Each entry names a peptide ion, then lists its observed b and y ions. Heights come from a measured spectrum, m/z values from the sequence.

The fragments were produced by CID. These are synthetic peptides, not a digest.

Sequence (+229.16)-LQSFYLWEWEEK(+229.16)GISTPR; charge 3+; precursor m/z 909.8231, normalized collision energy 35
272.172 6 y2
315.682 9 y6 2+
343.254 21 b1
373.219 6 y3
460.251 13 y4
471.313 19 b2
494.311 38 y7 2+
558.345 45 b3
573.336 6 y5
623.354 11 y9 2+
630.357 30 y6
705.413 32 b4
716.393 100 y10 2+
780.915 15 y11 2+
868.477 53 b5
873.954 55 y12 2+
930.496 13 y13 2+
981.561 70 b6
987.615 15 y7
1012.028 19 y14 2+
1049.556 51 b12 2+
1078.067 30 b13 2+
1085.562 26 y15 2+
1116.657 19 y8
1129.078 28 y16 2+
1134.609 57 b14 2+
1167.640 26 b7
1178.125 34 b15 2+
1193.107 85 y17 2+
1228.649 30 b16 2+
1245.700 21 y9
1277.175 38 b17 2+
1296.683 51 b8
1431.779 21 y10
1482.762 6 b9
1560.822 13 y11
1611.804 17 b10
1740.847 15 b11
1746.901 11 y12
1859.985 4 y13

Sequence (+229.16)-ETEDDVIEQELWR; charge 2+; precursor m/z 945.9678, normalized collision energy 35
359.213 13 b1
361.198 3 y2
460.260 7 b2
474.282 14 y3
589.303 15 b3
603.325 5 y4
704.330 72 b4
731.383 38 y5
819.357 100 b5
860.426 15 y6
918.425 38 b6
973.510 18 y7
1031.509 32 b7
1072.579 85 y8
1160.552 36 b8
1187.605 68 y9
1288.611 8 b9
1302.632 19 y10
1417.653 19 b10
1431.675 8 y11
1530.737 13 b11
1532.723 23 y12
1716.817 7 b12

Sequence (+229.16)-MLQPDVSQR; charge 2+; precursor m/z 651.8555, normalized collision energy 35
303.178 1 y2
361.211 17 b1
390.210 2 y3
471.754 4 y8 2+
474.295 18 b2
489.278 100 y4
602.353 51 b3
604.305 3 y5
701.358 28 y6
814.433 96 b5
829.416 9 y7
913.501 12 b6
942.500 21 y8
1000.534 5 b7
1128.592 6 b8